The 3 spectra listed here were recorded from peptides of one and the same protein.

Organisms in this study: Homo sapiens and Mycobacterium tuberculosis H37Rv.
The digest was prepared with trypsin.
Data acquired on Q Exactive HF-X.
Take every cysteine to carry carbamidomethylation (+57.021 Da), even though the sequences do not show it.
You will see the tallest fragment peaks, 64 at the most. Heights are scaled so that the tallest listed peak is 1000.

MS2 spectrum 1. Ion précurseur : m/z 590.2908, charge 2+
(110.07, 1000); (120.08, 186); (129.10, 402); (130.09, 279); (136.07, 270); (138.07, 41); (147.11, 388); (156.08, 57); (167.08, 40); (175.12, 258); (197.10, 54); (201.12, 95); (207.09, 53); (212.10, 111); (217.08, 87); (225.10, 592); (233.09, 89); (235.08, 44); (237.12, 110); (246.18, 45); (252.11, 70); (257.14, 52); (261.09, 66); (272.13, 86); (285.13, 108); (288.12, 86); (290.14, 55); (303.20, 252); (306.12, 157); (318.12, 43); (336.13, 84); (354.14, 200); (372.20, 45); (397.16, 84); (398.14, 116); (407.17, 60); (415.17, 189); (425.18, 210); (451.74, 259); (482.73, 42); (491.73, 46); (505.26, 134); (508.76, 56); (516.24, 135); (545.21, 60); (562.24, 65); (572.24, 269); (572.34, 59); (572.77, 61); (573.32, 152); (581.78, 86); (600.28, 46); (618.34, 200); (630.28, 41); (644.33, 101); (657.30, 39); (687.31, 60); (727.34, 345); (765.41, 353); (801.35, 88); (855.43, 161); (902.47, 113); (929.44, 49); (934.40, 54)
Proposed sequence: YNHFISDGVK
Estimated confidence: confident, 99%
Competing matches: none close
Ion assignments: 147.11 is y1, 246.18 is y2, 303.20 is y3, 505.26 is y5, 618.34 is y6, 765.41 is y7, 902.47 is y8, 451.74 is y8^2, 508.76 is y9^2, 415.17 is b3, 562.24 is b4, 934.40 is b8, 129.10 is y1-H2O, 130.09 is y1-NH3, 261.09 is b2-NH3, 397.16 is b3-H2O, 398.14 is b3-NH3, 545.21 is b4-NH3, 581.78 is parent-NH3^2, 201.12 is IS internal, 252.11 is NH internal, 257.14 is HF-CO internal, 285.13 is HF internal, 110.07 is imm. H, 120.08 is imm. F, 136.07 is imm. Y

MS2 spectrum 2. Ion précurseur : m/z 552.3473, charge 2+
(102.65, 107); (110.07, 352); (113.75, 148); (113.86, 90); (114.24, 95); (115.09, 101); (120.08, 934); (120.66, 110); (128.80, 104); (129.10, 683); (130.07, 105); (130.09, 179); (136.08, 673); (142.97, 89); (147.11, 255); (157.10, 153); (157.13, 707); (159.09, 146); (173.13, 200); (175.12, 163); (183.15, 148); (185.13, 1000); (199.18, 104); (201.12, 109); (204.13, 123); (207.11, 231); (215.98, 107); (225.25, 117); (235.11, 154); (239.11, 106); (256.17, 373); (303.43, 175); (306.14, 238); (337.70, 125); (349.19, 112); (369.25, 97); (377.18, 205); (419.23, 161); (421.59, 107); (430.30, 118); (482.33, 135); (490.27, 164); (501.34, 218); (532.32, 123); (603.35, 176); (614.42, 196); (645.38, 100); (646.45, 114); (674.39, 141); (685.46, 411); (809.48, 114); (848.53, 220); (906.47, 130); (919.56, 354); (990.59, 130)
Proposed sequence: IAAYALALLGK
Estimated confidence: confident, 99%
Competing matches: none close
Ion assignments: 147.11 is y1, 204.13 is y2, 430.30 is y4, 501.34 is y5, 614.42 is y6, 685.46 is y7, 848.53 is y8, 919.56 is y9, 990.59 is y10, 185.13 is b2, 256.17 is b3, 419.23 is b4, 490.27 is b5, 603.35 is b6, 674.39 is b7, 129.10 is y1-H2O, 130.09 is y1-NH3, 157.13 is a2, 207.11 is AY-CO internal, 235.11 is AY internal, 306.14 is AAY internal, 369.25 is ALAL internal, 377.18 is AAYA internal, 136.08 is imm. Y

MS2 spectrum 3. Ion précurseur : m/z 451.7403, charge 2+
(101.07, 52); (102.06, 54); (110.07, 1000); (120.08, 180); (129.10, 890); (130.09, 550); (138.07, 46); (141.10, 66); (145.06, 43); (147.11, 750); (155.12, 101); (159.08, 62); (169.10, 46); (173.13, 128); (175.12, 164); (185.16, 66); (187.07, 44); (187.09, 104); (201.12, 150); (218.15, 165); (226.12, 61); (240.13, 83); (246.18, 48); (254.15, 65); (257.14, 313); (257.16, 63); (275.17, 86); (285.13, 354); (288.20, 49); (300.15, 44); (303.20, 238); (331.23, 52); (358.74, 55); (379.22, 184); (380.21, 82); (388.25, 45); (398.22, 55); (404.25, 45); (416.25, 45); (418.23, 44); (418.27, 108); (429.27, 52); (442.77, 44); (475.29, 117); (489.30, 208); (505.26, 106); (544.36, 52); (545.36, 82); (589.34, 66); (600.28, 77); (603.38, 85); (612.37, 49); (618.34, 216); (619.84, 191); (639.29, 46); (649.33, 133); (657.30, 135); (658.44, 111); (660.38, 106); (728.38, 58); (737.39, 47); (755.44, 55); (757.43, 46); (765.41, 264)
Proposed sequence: HFISDGVK
Estimated confidence: confident, 99%
Competing matches: none close
Ion assignments: 147.11 is y1, 246.18 is y2, 303.20 is y3, 418.23 is y4, 505.26 is y5, 618.34 is y6, 765.41 is y7, 285.13 is b2, 398.22 is b3, 600.28 is b5, 657.30 is b6, 129.10 is y1-H2O, 130.09 is y1-NH3, 380.21 is b3-H2O, 639.29 is b6-H2O, 257.14 is a2, 173.13 is IS-CO internal, 201.12 is IS internal, 110.07 is imm. H, 120.08 is imm. F

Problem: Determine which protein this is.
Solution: Complement C3 (C3, Q2UVX4, Bos taurus).